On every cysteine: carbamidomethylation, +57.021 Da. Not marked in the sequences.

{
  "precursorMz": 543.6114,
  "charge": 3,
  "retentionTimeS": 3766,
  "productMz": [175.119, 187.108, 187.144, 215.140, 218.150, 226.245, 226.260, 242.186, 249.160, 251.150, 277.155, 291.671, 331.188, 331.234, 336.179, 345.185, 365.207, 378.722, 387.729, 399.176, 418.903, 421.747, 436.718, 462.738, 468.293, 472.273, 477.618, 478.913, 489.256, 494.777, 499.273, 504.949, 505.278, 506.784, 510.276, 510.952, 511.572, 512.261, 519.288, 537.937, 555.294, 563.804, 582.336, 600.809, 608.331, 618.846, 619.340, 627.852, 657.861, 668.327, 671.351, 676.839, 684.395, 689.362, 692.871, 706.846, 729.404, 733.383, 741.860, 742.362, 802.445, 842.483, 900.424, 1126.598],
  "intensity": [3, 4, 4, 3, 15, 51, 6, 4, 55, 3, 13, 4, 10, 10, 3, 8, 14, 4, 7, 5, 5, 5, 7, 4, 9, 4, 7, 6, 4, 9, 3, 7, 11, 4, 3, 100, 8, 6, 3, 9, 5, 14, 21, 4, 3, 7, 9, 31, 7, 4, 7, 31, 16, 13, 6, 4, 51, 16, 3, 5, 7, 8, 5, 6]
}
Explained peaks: int(TL-CO) at 187.14, int(TL) at 215.14, y2+ at 218.15, int(LK) at 242.19, a2+ at 249.16, int(HL) at 251.15, b2+ at 277.16, y5++ at 291.67, y3+ at 331.23, b6-H3PO4++ at 345.19, y6++ at 365.21, int(FNH) at 399.18, y7++ at 421.75, y4+ at 468.29, y8++ at 472.27, y12+++ at 489.26, y9-H3PO4++ at 506.78, prec-H3PO4+++ at 510.95, int(LFNH) at 512.26, b4+ at 519.29, prec-NH3+++ at 537.94, y10-H3PO4++ at 563.80, y5+ at 582.34, b10-H3PO4++ at 600.81, y11-H3PO4++ at 627.85, y11-NH3++ at 668.33, y11++ at 676.84, y12-H3PO4++ at 684.40, b6-H3PO4+ at 689.36, b12-H3PO4++ at 692.87, y6+ at 729.40, y12++ at 733.38, b12++ at 741.86, b12++ M+1 at 742.36, b7-H3PO4+ at 802.45, y7+ at 842.48, b7+ at 900.42, y10-H3PO4+ at 1126.60
Best candidate: YLKNS[Phospho]TLFNHLAK
Confidence in the match: 0.95
PTMs: phosphorylation on S5
Elemental formula: C72H114N19O22P
Theoretical neutral mass: 1627.8123 Da
Precursor error: +0.0 ppm
Bond coverage: 11 of 12
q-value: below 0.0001
Order not shown by the fragments: K3-N4

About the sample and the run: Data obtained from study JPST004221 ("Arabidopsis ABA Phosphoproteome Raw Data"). Sample: Arabidopsis thaliana. Sample conditions: strain: Col-0; genotype: wild type; material: shoot; treatment: abscisic acid (ABA); dose: 50 µM; time: 90 min; extract: phosphopeptide enrichment (HAMMOC). Proteins were cut into peptides with trypsin. Setup: Q Exactive, HCD.